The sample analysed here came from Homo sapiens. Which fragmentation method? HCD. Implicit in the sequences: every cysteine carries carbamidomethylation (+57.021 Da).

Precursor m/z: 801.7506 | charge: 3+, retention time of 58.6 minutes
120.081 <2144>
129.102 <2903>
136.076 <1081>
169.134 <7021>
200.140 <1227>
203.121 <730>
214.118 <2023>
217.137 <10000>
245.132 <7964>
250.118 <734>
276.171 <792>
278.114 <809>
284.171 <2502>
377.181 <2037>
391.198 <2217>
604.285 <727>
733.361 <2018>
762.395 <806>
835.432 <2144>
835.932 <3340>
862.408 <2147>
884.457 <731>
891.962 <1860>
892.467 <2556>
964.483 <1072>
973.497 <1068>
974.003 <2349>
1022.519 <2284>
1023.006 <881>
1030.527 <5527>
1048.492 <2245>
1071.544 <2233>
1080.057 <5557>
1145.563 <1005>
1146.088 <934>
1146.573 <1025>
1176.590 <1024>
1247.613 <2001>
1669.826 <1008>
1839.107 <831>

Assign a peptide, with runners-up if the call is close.
IMVNYIFFKAKWETSFNHK
Conf.: high
Other possibilities: none found

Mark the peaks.
120.081 [imm. F]; 129.102 [y1-H2O]; 136.076 [imm. Y]; 200.140 [internal KA]; 214.118 [internal VN]; 217.137 [a2]; 245.132 [b2]; 250.118 [internal NY-CO]; 276.171 [internal FK]; 278.114 [internal NY]; 284.171 [y2]; 377.181 [internal VNY]; 391.198 [internal NYI]; 604.285 [b5-NH3]; 733.361 [y6]; 835.432 [y13++]; 835.932 [b13++]; 862.408 [y7]; 891.962 [y14++]; 892.467 [y14++ isotope]; 964.483 [y15-H2O++]; 973.497 [y15++]; 974.003 [y15++ isotope]; 1030.527 [y16++]; 1048.492 [y8]; 1071.544 [y17-NH3++]; 1080.057 [y17++]; 1145.563 [y18++]; 1176.590 [y9]; 1247.613 [y10]; 1669.826 [y13]

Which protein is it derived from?
Plasma serine protease inhibitor (SERPINA5, P05154), residues 198 to 216.

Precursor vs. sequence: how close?
With a calculated m/z of 801.7488, the error comes to +2.3 ppm.

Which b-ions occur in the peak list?
b2 and b13.

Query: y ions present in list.
y2, y6, y7, y8, y9, y10, y13, y14, y15, y16, y17 and y18.